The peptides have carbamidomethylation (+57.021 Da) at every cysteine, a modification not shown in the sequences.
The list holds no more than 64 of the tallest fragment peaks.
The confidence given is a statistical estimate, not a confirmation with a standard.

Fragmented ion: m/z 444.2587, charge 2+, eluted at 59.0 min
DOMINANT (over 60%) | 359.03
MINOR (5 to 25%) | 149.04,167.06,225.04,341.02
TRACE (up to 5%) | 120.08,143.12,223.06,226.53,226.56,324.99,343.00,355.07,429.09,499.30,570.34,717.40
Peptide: GLFAGLGPR (good, 90%)
Modified residues: none
Elemental formula: C41H66N12O10
Bonds covered: 3 of 8
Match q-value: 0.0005
Neutral mass: 886.503 Da
Residues whose order the peaks leave open: G1-L2, G5-R9
What each peak is: imm F at 120.08, a2 at 143.12, y5 at 499.30, y6 at 570.34, y7 at 717.40

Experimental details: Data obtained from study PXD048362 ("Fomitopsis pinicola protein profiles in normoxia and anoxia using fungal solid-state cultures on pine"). Species of origin: Fomitopsis pinicola. The proteins were cleaved with trypsin. Data acquired on Orbitrap Exploris 480.